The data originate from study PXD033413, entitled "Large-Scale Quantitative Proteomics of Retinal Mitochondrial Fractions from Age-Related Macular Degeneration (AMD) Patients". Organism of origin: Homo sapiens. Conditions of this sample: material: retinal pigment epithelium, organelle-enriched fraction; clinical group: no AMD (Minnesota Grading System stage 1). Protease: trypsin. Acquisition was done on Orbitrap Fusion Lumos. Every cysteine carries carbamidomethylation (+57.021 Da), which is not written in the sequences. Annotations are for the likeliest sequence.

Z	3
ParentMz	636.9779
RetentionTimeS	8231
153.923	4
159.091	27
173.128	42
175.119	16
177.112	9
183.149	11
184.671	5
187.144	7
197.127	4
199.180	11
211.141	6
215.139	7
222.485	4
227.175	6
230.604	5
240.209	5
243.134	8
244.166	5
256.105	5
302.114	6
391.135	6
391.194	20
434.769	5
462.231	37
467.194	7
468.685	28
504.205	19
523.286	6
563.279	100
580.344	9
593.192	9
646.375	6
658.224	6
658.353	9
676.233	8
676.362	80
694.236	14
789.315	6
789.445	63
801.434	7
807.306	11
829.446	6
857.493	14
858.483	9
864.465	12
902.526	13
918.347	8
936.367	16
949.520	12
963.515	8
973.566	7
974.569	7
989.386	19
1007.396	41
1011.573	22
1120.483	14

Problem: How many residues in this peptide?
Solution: The peptide has 17 residues.

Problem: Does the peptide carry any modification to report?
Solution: No modifications to list.

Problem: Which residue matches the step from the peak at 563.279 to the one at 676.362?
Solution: The gap comes to 113.083. The residue that fits is leucine or isoleucine (L/I), residue mass 113.084.

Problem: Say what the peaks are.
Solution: 563.28 [y5], 676.36 [y6], 789.45 [y7], 1007.40 [b9], 462.23 [y4], 391.19 [y3], 989.39 [b9-H2O], 175.12 [y1], 936.37 [b8], 1120.48 [b10], 694.24 [b6], 902.53 [y8], 199.18 [internal-LL-CO], 658.35 [y6-H2O], 593.19 [b5], 918.35 [b8-H2O], 243.13 [internal-LE], 187.14 [internal-TL-CO], 974.57 [y9 13C], 215.14 [internal-TL], 973.57 [y9], 789.32 [b7-H2O], 227.18 [internal-LL], 197.13 [internal-TL-H2O]

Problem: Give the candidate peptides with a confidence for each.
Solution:
1. TCESDTLEALLLTASER (confidence 0.99)

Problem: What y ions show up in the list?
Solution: y1, y3, y4, y5, y6, y7, y8 and y9.

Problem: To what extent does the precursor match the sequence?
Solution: We calculate m/z 636.9788, so the error is -1.4 ppm.

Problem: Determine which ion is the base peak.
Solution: Peak at m/z 563.279, assigned y5: the last 5 residues (TASER), charge 1+.

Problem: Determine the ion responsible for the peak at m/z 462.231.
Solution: m/z 462.231 represents y4, namely the last 4 residues (ASER), charge 1+.